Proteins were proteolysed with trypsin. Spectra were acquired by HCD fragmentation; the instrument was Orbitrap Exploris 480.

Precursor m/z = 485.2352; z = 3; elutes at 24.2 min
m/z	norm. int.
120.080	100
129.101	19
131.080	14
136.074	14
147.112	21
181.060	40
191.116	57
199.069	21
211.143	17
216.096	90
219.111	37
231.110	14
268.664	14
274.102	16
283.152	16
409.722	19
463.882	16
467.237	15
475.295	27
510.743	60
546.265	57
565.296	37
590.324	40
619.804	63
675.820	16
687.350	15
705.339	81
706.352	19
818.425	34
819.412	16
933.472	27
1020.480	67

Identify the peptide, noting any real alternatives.
1. SQFASDLDDATRK (99%)

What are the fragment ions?
m/z 120.080: F immonium
m/z 216.096: b2
m/z 705.339: y6
m/z 1020.480: y9
m/z 619.804: y11++
m/z 510.743: y9++
m/z 546.265: y10++
m/z 191.116: FA-CO internal
m/z 590.324: y5
m/z 219.111: FA internal
m/z 818.425: y7
m/z 475.295: y4
m/z 933.472: y8
m/z 147.112: y1
m/z 199.069: b2-NH3
m/z 409.722: y7++
m/z 129.101: y1-H2O
m/z 274.102: ASD internal
m/z 687.350: y6-H2O
m/z 467.237: y8++

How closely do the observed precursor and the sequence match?
Since the calculated m/z is 485.2354, the error works out to -0.5 ppm.

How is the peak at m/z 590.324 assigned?
The signal at m/z 590.324 is annotated y5: the last 5 residues (DATRK), charge 1+.

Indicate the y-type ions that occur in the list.
y1, y4, y5, y6, y7, y8, y9, y10 and y11.

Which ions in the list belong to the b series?
b2.